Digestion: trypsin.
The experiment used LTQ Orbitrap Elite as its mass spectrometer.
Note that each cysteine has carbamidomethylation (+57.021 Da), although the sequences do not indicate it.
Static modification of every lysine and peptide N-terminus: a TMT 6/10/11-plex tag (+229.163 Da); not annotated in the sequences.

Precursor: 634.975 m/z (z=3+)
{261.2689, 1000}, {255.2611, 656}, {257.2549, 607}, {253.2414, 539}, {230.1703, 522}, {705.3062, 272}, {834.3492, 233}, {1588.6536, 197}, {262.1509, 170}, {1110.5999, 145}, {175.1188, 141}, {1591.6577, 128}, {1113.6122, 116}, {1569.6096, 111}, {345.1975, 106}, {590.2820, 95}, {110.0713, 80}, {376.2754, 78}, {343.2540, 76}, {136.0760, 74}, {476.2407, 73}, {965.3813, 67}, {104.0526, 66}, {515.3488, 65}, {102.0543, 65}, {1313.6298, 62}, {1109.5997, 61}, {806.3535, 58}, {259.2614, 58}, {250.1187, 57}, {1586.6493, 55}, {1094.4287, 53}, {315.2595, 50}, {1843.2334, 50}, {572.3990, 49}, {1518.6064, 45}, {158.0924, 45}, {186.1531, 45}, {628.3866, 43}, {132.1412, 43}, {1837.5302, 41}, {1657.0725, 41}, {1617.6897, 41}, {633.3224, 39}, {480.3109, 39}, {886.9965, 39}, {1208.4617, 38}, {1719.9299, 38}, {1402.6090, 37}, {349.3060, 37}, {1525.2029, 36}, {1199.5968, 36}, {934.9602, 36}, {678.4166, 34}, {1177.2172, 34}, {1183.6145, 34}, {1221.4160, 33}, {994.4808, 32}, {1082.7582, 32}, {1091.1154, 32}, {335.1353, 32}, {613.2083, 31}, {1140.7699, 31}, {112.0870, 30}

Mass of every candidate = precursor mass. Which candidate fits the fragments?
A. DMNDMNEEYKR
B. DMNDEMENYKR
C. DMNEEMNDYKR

DMNDEMENYKR, option B.

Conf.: 0.99
Ions assigned: 102.0543: Imm-E; 104.0526: Imm-M; 112.0870: Imm-R-NH3; 136.0760: Imm-Y; 158.0924: y1-NH3; 175.1188: y1; 230.1703: cleaved tag; 345.1975: b1; 476.2407: b2; 515.3488: y2-NH3; 590.2820: b3; 678.4166: y3-NH3; 705.3062: b4; 806.3535: a5; 834.3492: b5; 965.3813: b6; 1094.4287: b7; 1208.4617: b8; 1313.6298: y8